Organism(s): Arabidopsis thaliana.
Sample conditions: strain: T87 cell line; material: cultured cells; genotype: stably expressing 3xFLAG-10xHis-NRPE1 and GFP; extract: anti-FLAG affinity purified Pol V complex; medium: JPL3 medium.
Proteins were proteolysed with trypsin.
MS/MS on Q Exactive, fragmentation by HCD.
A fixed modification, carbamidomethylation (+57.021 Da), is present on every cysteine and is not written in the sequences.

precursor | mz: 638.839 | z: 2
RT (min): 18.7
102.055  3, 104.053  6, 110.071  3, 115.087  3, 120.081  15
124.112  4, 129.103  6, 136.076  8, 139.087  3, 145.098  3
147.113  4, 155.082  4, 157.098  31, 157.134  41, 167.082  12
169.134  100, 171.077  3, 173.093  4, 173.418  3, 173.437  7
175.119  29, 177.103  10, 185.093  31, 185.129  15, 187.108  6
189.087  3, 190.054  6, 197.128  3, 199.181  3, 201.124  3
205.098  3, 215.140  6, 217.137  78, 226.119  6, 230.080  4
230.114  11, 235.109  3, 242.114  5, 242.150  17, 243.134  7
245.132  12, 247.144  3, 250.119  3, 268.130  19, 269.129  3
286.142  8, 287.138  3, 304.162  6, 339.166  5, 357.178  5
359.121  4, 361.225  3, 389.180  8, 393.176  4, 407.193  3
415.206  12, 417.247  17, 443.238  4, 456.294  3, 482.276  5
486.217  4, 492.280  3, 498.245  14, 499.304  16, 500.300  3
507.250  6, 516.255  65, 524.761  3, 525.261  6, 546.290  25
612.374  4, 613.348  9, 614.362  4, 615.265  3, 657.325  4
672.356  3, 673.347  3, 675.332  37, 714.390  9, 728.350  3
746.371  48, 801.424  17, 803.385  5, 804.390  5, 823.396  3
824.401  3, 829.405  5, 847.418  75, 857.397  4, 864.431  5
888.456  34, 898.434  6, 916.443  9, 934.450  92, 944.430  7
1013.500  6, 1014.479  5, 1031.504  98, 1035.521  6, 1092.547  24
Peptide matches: {"AIGFSSTNPNIR": "99%"}
Modifications: none | Monoisotopic mass: 1275.6571 Da | Share of listed intensity explained: 18% | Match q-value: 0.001 | Cleavage: one end was not made by the enzyme
Peak labels: 157.134 a2, 888.456 y8, 175.119 y1, 1092.547 y10, 801.424 y7, 242.150 b3, 499.304 y4, 120.081 imm. F, 185.129 b2, 714.390 y6, 613.348 y5, 1035.521 y9, 482.276 y4-NH3